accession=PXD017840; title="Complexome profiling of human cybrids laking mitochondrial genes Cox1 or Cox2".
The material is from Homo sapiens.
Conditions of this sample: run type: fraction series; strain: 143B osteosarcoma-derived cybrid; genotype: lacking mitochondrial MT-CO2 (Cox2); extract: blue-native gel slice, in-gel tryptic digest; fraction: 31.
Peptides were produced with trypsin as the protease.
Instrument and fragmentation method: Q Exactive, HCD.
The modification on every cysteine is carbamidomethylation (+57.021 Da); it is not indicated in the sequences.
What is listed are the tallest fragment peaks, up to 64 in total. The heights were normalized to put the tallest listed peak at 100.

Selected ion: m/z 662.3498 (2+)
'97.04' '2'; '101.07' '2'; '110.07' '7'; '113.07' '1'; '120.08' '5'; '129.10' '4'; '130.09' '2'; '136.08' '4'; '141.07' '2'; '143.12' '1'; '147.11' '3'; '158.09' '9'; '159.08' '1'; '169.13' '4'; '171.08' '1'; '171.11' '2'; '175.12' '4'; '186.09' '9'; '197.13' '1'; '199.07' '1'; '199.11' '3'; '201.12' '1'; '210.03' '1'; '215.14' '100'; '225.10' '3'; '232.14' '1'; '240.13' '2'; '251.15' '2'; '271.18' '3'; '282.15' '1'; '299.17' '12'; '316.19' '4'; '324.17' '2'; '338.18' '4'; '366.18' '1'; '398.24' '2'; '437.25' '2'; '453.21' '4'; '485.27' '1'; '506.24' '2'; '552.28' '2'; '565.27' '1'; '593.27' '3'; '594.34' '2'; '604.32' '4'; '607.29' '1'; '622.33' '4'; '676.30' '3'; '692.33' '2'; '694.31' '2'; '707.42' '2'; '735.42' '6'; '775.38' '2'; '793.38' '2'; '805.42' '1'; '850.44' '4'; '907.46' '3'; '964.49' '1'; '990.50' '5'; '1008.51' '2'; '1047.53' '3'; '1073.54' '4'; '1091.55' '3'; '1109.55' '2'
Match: NALVSHLDGTTPV [high]
Modifications: none; Formula: C57H94N16O20; Monoisotopic mass: 1322.6830 Da; Error: +1.5 ppm; Intensity explained: 75%; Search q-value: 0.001; Source protein: Cytochrome b-c1 complex subunit 1, mitochondrial (UQCRC1, P31930); Position in protein: 397-409; Taxon: Homo sapiens; Cleavage: one end was not made by the enzyme; Order taken from the database: N1-A2, P12-V13
Fragment matches: y2 = 215.14; y3 = 316.19; b2 = 186.09; b3 = 299.17; b4 = 398.24; b5 = 485.27; b6 = 622.33; b7 = 735.42; b8 = 850.44; b9 = 907.46; b10 = 1008.51; b11 = 1109.55; y2-H2O = 197.13; b3-NH3 = 282.15; b6-H2O = 604.32; b10-H2O = 990.50; b11-H2O = 1091.55; a2 = 158.09; a3 = 271.18; a7 = 707.42; internal GT-H2O = 141.07; internal GT = 159.08; internal TP-CO = 171.11; internal TP = 199.11; internal SH = 225.10; internal HL = 251.15; internal VSH = 324.17; internal SHL = 338.18; internal HLD = 366.18; internal LVSH = 437.25; internal SHLD = 453.21; Imm-H = 110.07